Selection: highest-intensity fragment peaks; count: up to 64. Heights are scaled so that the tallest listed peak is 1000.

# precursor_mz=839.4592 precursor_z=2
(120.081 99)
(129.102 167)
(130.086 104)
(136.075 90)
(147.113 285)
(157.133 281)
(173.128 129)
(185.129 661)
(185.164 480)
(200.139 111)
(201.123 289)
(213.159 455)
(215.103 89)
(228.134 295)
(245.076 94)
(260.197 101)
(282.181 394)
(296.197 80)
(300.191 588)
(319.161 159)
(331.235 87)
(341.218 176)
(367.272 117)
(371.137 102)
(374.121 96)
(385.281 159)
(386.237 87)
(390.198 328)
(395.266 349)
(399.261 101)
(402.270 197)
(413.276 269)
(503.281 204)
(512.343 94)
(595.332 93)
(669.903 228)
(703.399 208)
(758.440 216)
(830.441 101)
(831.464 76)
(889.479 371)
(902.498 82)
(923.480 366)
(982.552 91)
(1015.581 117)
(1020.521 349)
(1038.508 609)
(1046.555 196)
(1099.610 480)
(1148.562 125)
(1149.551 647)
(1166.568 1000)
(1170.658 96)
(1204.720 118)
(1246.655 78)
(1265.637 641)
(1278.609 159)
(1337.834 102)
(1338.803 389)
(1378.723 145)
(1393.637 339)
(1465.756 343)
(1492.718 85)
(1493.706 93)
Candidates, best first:
1. VLSLVQDGYSIIAGDK - high, 99%
Error: +3.2 ppm
Backbone bonds with an ion: 11 of 15
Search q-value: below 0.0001
Measured neutral mass: 1676.904 Da
Explained peaks: {"129.102": "y1-H2O", "130.086": "y1-NH3", "136.075": "Imm-Y", "147.113": "y1", "173.128": "LS-CO internal", "185.164": "a2", "200.139": "VQ-CO internal", "201.123": "LS internal", "213.159": "b2", "228.134": "VQ internal", "282.181": "b3-H2O", "300.191": "b3", "319.161": "y3", "341.218": "LVQ internal", "385.281": "a4", "390.198": "y4", "395.266": "b4-H2O", "413.276": "b4", "503.281": "y5", "512.343": "b5", "703.399": "y7", "923.480": "y9", "1038.508": "y10", "1148.562": "y11-H2O", "1149.551": "y11-NH3", "1166.568": "y11", "1265.637": "y12", "1378.723": "y13", "1465.756": "y14"}
Further peaks fit a co-eluting peptide: LAVDEEMMNEIAAIK, charge 2, m/z 838.91; its peaks: b2 185.129, y2 260.197, y3 331.235, y4 402.270, y7 758.440, y8 889.479, y9 1020.521, y11 1278.609, y12 1393.637

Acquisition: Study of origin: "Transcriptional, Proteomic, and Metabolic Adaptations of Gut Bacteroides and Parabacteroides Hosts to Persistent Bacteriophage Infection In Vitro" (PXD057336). Digestion protease: trypsin. Mass spectrometer: Orbitrap Exploris 480. Fragmentation method: HCD.